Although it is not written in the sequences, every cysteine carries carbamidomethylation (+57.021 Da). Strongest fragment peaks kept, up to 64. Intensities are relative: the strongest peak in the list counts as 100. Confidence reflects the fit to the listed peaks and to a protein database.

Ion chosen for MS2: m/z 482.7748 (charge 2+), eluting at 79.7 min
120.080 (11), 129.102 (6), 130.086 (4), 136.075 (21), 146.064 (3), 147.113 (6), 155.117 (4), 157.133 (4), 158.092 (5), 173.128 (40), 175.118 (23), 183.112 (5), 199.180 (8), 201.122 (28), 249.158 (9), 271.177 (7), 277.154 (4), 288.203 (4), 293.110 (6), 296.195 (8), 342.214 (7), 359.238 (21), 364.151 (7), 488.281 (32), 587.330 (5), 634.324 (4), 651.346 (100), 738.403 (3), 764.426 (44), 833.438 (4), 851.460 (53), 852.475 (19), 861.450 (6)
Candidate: LSIYEALR 99%
Bonds covered: 7 of 7
Annotated peaks:
136.075  imm. Y
158.092  y1-17
173.128  a2
175.118  y1
183.112  b2-18
201.122  b2
249.158  internal IY-28
271.177  y2-17
277.154  internal IY
288.203  y2
293.110  internal YE
296.195  b3-18
342.214  y3-17
359.238  y3
364.151  internal YEA
488.281  y4
651.346  y5
764.426  y6
851.460  y7

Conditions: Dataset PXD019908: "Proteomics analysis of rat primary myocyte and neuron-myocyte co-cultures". Source organism: Rattus norvegicus. enzyme=trypsin. Instrument used: Q Exactive.